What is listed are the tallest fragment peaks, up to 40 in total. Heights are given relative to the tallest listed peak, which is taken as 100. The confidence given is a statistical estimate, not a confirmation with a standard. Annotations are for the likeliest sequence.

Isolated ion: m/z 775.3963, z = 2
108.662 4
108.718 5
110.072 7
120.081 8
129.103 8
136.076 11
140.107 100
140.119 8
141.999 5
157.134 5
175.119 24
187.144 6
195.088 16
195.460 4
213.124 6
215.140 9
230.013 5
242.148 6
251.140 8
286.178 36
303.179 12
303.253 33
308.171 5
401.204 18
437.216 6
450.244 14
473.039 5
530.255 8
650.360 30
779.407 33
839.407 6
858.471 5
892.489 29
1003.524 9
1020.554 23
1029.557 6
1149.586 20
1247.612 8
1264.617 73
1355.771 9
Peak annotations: y1 +R = 175.119, y2 +Q = 303.179, y3 +F = 450.244, y5 +SL = 650.360, y6 +E = 779.407, y7 +L = 892.489, y8 +Q = 1020.554, y9 +E = 1149.586, y10 +D = 1264.617, b2 +TK(+56.03) = 286.178, b3 +D = 401.204, b4 +E = 530.255, b10 = 1247.612, y8-NH3 = 1003.524, int QL = 242.148, immonium F = 120.081
Possible peptides:
- TK(+56.03)DEQLESLFQR [probable]
Elemental formula: C67H108N18O24; Calculated mass: 1548.7784 Da; Intensity explained: 55%; Bonds covered: 9 of 11; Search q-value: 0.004; From protein: Eukaryotic translation initiation factor 2 subunit 1 (EIF2S1, P05198); Location: 122-133; Observed mass: 1548.778 Da; Residues whose order the peaks leave open: T1-K2, S8-L9

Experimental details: Biological source: Homo sapiens. Sample details: run type: blank. Protease for the digest: trypsin. Setup: Q Exactive HF, HCD.